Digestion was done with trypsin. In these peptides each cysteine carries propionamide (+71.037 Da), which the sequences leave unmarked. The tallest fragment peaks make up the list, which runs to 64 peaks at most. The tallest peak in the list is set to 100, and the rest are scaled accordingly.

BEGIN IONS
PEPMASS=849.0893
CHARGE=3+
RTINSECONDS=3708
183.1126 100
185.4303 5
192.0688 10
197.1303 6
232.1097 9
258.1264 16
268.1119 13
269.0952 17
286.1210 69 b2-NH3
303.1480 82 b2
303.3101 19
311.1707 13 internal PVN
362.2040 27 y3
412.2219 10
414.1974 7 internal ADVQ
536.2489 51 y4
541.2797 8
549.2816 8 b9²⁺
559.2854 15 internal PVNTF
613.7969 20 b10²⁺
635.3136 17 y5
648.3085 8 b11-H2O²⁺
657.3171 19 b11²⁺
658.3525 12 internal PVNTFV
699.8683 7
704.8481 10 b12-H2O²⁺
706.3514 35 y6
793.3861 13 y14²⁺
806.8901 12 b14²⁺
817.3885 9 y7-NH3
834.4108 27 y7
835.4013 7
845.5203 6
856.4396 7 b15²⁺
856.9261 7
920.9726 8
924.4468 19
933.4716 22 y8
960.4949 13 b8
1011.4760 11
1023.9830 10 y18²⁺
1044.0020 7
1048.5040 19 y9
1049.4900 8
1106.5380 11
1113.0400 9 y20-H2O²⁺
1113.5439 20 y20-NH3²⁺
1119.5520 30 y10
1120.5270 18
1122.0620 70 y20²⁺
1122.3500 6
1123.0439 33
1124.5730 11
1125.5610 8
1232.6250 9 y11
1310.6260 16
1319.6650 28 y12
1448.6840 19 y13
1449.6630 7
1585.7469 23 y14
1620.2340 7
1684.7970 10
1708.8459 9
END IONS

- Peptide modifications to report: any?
  No reportable modification.

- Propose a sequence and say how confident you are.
  CKPVNTFVHESLADVQAVCSQK (high, 99%)

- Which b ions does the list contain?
  b2, b8, b9, b10, b11, b14 and b15.

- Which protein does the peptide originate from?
  Ribonuclease pancreatic (RNASE1, P61823, Bos taurus), residues 66 to 87.

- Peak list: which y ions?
  y3, y4, y5, y6, y7, y8, y9, y10, y11, y12, y13, y14, y18 and y20.